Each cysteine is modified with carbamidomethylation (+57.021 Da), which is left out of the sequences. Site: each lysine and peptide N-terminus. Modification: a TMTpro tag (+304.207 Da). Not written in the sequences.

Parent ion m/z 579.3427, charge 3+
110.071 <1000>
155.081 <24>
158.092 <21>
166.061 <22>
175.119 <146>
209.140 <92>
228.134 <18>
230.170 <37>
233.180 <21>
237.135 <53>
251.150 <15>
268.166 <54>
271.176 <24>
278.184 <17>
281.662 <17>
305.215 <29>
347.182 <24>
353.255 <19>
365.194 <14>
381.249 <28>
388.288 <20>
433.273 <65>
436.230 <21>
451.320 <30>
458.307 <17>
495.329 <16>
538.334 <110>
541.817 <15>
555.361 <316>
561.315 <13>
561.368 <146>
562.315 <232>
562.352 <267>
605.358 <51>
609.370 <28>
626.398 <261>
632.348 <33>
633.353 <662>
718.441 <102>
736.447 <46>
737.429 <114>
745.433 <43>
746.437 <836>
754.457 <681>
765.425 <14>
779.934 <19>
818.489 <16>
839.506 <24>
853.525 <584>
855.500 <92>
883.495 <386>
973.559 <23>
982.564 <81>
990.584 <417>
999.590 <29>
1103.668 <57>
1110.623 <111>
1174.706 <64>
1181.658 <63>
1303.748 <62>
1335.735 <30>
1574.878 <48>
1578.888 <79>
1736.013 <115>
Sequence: QEAIHVQAPGLLR - secure, 99%
Mods: only the fixed ones; Precursor mass error: -0.2 ppm; Cleavages seen: 11 of 12; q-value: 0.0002; Protein match: Myotubularin-related protein 12 (Mtmr12, Q5FVM6); Position in protein: 686-698; Species: Rattus norvegicus; Neutral mass: 1735.006 Da
Identified fragments: H immonium 110.071; b4 746.437; y7 754.457; b3 633.353; y8 853.525; y9 990.584; b5 883.495; y5 555.361; y6 626.398; b2 562.315; y1 175.119; prec 1736.013; y7-NH3 737.429; b7 1110.623; y5-NH3 538.334; a4 718.441; a5 855.500; internal HV-CO 209.140; b6 982.564; b1 433.273; y11 1174.706; b8 1181.658; y12 1303.748; y10 1103.668; internal PGL 268.166; internal HV 237.135; a3 605.358; b10 1335.735; tag ion 305.215; internal PGLL 381.249; y6-NH3 609.370; y2-NH3 271.176; internal PG 155.081; y9-NH3 973.559; internal HVQA 436.230; y1-NH3 158.092; internal VQ 228.134; y4 458.307; y5++ 278.184; internal IH 251.150; internal HVQ 365.194

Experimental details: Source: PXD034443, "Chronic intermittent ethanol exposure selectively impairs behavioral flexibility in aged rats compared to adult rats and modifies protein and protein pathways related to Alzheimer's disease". The biological source of the sample is Rattus norvegicus. Sample details: material: hippocampus; time: aged (70 weeks old at start); tmt mix: ethanol gavage and water gavage rats; fraction: 1. The proteins had been digested by trypsin. Source instrument: Q Exactive HF.